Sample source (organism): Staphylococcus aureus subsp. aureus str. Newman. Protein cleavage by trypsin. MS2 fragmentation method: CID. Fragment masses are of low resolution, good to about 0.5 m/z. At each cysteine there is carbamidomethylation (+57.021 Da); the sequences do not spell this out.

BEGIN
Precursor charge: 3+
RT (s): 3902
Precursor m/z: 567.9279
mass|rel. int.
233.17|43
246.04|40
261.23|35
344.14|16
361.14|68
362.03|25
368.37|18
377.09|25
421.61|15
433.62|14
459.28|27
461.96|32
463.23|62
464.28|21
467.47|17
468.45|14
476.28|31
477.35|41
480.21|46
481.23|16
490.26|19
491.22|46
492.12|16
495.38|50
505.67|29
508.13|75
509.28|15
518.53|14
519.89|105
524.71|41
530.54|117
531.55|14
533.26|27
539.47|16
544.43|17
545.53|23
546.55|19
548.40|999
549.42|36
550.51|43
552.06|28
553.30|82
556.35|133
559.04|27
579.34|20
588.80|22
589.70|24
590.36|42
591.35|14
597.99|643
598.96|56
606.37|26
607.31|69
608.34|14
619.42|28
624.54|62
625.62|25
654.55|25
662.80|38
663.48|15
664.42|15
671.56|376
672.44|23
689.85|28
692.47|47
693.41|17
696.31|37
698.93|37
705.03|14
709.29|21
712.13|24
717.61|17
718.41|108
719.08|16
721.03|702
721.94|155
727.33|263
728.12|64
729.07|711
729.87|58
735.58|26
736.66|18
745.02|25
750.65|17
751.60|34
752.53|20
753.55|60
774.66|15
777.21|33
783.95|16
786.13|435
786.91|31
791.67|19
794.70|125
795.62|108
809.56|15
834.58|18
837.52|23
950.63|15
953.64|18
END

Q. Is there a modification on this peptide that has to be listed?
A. Yes. To report: a heavy SILAC label on R15.

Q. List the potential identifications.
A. MNDFVGPVDHGAYNR(+10)
Estimated confidence: 99%

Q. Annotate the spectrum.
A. 533.26 -> y4, 727.33 -> y6 +HG, 519.89 -> y9 2+ +PVD, 548.40 -> y10 2+ +G, 597.99 -> y11 2+ +V, 671.56 -> y12 2+ +F, 729.07 -> y13 2+ +D, 786.13 -> y14 2+ +N, 246.04 -> b2 +MN, 361.14 -> b3 +D, 508.13 -> b4 +F, 607.31 -> b5 +V, 509.28 -> b4 iso1, 608.34 -> b5 iso1

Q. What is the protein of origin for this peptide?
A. pyridoxal kinase (thiD, A0A0H3K777), residues 251 to 265.

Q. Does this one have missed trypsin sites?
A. Zero.

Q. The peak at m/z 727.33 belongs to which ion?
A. m/z 727.33: y6, the last 6 residues (HGAYNR), charge 1+.